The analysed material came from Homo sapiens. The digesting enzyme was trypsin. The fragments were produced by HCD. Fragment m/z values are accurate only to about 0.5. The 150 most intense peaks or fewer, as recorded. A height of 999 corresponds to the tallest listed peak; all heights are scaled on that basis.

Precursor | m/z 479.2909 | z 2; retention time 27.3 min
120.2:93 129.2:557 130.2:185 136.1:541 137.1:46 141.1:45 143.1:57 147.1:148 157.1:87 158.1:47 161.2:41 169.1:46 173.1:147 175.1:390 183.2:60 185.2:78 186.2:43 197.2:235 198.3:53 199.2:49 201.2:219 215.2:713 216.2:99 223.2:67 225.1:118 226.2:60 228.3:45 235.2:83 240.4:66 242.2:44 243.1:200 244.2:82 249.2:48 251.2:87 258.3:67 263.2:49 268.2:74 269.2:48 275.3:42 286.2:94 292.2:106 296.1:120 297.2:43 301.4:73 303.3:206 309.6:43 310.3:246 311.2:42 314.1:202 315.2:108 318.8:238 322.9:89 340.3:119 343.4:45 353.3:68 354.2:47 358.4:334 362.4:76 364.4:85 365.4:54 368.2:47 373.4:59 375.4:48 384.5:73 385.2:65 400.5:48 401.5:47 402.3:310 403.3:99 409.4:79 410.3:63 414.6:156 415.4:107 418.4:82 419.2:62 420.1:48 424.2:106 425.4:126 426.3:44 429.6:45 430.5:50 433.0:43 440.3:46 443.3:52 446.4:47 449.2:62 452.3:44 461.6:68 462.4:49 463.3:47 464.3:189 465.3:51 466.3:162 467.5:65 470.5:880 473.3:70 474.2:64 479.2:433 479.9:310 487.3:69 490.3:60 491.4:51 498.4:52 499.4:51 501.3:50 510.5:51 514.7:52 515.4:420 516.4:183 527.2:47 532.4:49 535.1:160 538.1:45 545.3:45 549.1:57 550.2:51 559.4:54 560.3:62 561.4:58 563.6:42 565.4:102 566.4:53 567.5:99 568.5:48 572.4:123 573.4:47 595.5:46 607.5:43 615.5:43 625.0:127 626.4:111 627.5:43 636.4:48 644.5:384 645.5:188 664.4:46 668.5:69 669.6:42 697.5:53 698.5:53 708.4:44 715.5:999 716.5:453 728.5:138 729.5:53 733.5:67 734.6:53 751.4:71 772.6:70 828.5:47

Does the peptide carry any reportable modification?
No modifications to list.

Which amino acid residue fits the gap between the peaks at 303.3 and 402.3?
The distance between the peaks is 99.0, which fits the residue mass of valine (V), 99.1.

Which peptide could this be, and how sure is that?
ELAELVKR [0.99]

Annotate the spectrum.
175.1 (y1) | 303.3 (y2) | 402.3 (y3) | 515.4 (y4) | 644.5 (y5) | 322.9 (y5++) | 715.5 (y6) | 358.4 (y6++) | 243.1 (b2) | 443.3 (b4) | 157.1 (y1-H2O) | 626.4 (y5-H2O) | 697.5 (y6-H2O) | 225.1 (b2-H2O) | 296.1 (b3-H2O) | 215.2 (a2) | 286.2 (a3 or y2-NH3) | 470.5 (p-H2O++) | 403.3 (y3 isotope) | 516.4 (y4 isotope) | 645.5 (y5 isotope) | 716.5 (y6 isotope)

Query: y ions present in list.
y1, y2, y3, y4, y5 and y6.

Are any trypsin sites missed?
1: after K7.